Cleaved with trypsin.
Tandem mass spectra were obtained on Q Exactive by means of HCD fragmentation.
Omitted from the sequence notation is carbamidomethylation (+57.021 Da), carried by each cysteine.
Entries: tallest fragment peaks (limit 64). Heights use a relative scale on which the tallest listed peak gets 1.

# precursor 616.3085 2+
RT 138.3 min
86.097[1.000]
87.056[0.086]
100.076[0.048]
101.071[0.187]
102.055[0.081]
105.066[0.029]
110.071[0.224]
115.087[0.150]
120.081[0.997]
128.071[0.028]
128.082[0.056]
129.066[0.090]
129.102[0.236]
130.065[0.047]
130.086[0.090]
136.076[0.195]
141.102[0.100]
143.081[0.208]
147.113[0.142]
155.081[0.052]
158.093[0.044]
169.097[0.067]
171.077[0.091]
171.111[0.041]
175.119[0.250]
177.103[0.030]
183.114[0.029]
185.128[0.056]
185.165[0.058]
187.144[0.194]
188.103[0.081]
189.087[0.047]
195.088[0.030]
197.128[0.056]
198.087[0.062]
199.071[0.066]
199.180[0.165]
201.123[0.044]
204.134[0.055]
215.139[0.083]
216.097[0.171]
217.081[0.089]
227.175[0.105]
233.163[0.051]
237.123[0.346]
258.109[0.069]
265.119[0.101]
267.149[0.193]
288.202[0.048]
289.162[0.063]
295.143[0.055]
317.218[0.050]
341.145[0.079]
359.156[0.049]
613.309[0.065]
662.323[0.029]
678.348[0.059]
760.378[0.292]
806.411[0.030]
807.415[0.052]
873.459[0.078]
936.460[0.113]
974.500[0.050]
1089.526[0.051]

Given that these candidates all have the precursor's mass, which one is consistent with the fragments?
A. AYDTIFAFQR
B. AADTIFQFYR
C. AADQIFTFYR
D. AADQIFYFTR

B - AADTIFQFYR. The matched b and y ions number 1 for A, 9 for B, 5 for C and 5 for D.

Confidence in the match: 0.99
Annotation:
ion	m/z
y1	175.119
y4	613.309
y5	760.378
y6	873.459
y7	974.500
y8	1089.526
b2	143.081
b3	258.109
b4	359.156
y1-17	158.093
b4-18	341.145
a2	115.087
int(TI-28)	187.144
int(DT-28)	189.087
int(TI-18)	197.128
int(DT-18)	199.071
int(TI)	215.139
int(DT)	217.081
immonium L/I	86.097
immonium Q	101.071
immonium F	120.081
immonium Y	136.076